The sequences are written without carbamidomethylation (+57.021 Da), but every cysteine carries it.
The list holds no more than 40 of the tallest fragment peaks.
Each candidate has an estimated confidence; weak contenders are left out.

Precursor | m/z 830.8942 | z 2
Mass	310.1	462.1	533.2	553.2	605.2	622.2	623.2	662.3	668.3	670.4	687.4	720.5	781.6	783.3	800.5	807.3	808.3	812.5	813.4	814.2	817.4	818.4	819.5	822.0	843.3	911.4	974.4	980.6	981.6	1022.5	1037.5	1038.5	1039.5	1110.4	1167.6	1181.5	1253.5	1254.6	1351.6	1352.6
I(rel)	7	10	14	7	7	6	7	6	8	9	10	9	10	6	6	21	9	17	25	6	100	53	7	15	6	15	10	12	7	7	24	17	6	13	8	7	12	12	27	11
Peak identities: y2 at 310.1, b5-H2O at 462.1, b6-H2O at 533.2, y4 at 553.2, b7-NH3 at 605.2, b7 at 622.2, y5 at 668.3, y13²⁺ at 670.4, y6 at 783.3, b9 at 807.3, b9+i at 808.3, precursor-H2O²⁺ at 822.0, y8 at 911.4, y9-NH3 at 1022.5, y10 at 1110.4, y11 at 1181.5, b14 at 1351.6, b14+i at 1352.6
Rank 1: [-17.0265]-QPIGTAAQGADDKDYK, probability 99%
Mods: cyclisation to pyroglutamate on the N-terminus
Chemical formula: C71H109N19O27
Monoisotopic mass: 1659.7740 Da
Cleavages seen: 10 of 15
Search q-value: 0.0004
Order not shown by the fragments: Q1-I3, G4-T5, K13-D14, Y15-K16

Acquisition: The peptides come from proteins digested with trypsin. Precursors were fragmented using CID. Fragment tolerance: 0.5 m/z.